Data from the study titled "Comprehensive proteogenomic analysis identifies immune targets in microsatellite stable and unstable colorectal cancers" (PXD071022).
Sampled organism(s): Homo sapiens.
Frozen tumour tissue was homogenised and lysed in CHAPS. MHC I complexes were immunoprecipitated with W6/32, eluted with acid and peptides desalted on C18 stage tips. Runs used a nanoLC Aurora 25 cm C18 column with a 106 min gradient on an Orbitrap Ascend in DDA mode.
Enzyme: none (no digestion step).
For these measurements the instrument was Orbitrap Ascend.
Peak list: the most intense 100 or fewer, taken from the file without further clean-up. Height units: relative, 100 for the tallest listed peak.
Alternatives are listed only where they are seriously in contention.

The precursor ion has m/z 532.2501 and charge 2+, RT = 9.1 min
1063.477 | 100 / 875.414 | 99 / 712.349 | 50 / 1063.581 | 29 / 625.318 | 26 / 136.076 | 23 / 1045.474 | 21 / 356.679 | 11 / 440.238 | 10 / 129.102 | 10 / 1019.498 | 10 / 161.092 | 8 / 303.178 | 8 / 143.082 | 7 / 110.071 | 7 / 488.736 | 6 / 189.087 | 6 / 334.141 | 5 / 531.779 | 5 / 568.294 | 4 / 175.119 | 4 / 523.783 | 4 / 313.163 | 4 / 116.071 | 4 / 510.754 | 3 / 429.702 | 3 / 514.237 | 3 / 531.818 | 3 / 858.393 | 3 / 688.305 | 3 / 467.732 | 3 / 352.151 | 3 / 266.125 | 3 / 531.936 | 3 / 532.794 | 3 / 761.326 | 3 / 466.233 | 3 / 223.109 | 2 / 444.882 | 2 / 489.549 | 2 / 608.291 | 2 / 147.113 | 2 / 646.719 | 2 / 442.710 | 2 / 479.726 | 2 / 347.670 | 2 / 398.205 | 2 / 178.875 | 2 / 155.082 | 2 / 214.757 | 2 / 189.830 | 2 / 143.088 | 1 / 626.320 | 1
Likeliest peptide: STYSGQHQR
Confidence: high, 99%
Elemental formula: C43H66N16O16; Calculated monoisotopic mass: 1062.4843 Da; Matched intensity: 55%; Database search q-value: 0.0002; Protein match: Integrator complex subunit 5 (INTS5, Q6P9B9); Protein positions: 157-165; Protein's organism: Homo sapiens; Order not shown by the fragments: none
Marked peaks:
110.071,Imm-H
136.076,Imm-Y
161.092,a2
175.119,y1
189.087,b2
266.125,internal QH
303.178,y2
313.163,y5++
334.141,b3-H2O
347.670,y6-H2O++
352.151,b3
356.679,y6++
429.702,y7-NH3++
440.238,y3
479.726,y8-H2O++
488.736,y8++
568.294,y4
608.291,y5-NH3
625.318,y5
626.320,y5 M+1
712.349,y6
761.326,b7
858.393,y7-NH3
875.414,y7